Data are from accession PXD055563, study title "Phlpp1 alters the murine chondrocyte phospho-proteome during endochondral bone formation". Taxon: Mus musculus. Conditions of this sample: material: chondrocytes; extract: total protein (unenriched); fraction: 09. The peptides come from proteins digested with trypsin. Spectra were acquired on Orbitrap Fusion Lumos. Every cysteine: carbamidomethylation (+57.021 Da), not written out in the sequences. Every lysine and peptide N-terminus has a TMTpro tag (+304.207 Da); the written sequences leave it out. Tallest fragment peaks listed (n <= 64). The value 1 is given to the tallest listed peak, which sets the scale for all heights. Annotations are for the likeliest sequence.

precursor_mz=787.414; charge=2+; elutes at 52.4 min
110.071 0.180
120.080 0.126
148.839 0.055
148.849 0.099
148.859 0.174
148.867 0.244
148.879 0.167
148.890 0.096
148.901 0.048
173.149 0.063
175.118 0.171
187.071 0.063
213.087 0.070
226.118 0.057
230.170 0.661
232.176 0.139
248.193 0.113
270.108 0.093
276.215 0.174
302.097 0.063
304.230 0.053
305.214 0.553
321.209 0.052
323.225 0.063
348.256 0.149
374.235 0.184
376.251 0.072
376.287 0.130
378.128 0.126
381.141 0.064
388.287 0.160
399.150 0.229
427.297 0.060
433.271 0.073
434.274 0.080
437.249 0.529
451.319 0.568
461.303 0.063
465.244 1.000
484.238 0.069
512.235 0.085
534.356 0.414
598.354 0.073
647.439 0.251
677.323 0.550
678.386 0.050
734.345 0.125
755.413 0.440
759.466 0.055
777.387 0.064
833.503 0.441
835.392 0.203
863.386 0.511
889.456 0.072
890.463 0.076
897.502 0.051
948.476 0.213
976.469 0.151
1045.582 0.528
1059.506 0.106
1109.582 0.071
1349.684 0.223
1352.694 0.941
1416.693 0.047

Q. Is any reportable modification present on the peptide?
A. Yep: oxidation on M7.

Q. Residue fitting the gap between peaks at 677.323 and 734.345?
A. A gap of 57.022 fits glycine (G), residue mass 57.021.

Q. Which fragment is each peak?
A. 451.319 y1 +K, 598.354 y2 +M[Oxidation], 897.502 y5 +GEI, 1109.582 y7 +PD, 465.244 b1 +C, 677.323 b3 +PD, 734.345 b4 +G, 863.386 b5 +E, 976.469 b6 +I, 534.356 y2-CH4SO, 647.439 y3-CH4SO, 833.503 y5-CH4SO, 1045.582 y7-CH4SO, 1059.506 b7-CH4SO, 437.249 a1, 835.392 a5, 948.476 a6, 755.413 precursor-CH4SO++, 270.108 internal PDG, 302.097 internal DGE, 399.150 internal PDGE, 512.235 internal PDGEI, 305.214 cleaved tag

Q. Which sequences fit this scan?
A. CPDGEIM[Oxidation]K (0.99)

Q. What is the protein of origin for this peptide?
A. CCN family member 2 (Ccn2, P29268), residues 306 to 313 (other genes whose proteins hold it: 1).

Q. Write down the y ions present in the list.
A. y1, y2, y5 and y7.